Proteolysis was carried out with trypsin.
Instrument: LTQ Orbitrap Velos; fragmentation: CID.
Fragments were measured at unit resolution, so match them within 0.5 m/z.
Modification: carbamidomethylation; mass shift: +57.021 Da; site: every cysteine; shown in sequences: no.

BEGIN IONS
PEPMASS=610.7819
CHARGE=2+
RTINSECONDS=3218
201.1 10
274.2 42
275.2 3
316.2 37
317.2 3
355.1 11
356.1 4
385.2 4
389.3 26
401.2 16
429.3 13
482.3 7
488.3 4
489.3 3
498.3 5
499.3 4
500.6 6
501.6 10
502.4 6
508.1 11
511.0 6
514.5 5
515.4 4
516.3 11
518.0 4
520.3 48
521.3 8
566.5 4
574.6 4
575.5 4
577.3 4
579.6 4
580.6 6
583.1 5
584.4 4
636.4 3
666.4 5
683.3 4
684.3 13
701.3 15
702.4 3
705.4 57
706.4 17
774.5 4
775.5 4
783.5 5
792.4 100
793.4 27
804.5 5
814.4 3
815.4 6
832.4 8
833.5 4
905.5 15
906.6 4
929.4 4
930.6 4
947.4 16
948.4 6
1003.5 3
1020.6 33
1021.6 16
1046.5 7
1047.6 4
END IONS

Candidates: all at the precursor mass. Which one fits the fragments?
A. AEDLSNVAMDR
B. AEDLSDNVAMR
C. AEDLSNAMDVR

C; AEDLSNAMDVR.

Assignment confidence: near certain
Interpreted peaks:
ion	m/z
b2	201.1
y2	274.2
b3	316.2
y3	389.3
a4	401.2
b4	429.3
a5	488.3
b5-H2O	498.3
b5	516.3
y4	520.3
y4 isotope	521.3
b7-H2O	683.3
b7-NH3	684.3
b7	701.3
b7 isotope	702.4
y6	705.4
y6 isotope	706.4
y7-H2O	774.5
y7-NH3	775.5
y7	792.4
y7 isotope	793.4
b8-H2O	814.4
b8-NH3	815.4
b8	832.4
b8 isotope	833.5
y8	905.5
y8 isotope	906.6
b9-H2O	929.4
b9	947.4
b9 isotope	948.4
y9-NH3	1003.5
y9	1020.6
y9 isotope	1021.6
b10	1046.5
b10 isotope	1047.6